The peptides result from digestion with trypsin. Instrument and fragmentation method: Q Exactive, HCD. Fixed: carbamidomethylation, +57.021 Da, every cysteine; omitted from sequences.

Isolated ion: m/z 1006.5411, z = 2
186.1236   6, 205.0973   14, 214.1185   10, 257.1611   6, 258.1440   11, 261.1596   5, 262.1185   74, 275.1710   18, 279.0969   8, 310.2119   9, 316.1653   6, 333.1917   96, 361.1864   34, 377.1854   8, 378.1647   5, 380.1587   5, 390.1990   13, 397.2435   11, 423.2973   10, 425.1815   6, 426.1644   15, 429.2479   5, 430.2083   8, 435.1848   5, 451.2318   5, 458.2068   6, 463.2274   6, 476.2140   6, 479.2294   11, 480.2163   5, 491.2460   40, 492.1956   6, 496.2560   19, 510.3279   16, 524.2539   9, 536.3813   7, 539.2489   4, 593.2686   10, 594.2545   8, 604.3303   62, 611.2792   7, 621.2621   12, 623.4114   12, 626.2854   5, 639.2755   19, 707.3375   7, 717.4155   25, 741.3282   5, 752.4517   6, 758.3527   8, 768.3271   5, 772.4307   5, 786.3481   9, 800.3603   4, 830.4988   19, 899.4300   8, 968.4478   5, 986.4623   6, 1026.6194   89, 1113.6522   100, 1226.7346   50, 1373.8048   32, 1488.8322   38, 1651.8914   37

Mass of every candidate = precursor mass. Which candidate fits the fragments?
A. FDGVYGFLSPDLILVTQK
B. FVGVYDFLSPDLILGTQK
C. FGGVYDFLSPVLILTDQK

C (FGGVYDFLSPVLILTDQK).

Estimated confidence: very strong, 99%
Fragment assignments: y2 275.17, y3 390.20, y4 491.25, y5 604.33, y6 717.42, y7 830.50, y9 1026.62, y10 1113.65, y11 1226.73, y12 1373.80, y13 1488.83, y14 1651.89, b2 205.10, b3 262.12, b4 361.19, b5 524.25, b6 639.28, b7 786.35, b8 899.43, b9 986.46, y2-H2O 257.16, y2-NH3 258.14, b6-H2O 621.26, b9-H2O 968.45, a4 333.19, a5 496.26, a6 611.28, a7 758.35, int(GGV) 214.12, int(FL) 261.16, int(YD) 279.10, int(PVL) 310.21, int(VYD) 378.16, int(LSPV) 397.24, int(PVLI) 423.30, int(YDF) 426.16, int(GVYD) 435.18, int(PVLIL) 536.38, int(YDFL) 539.25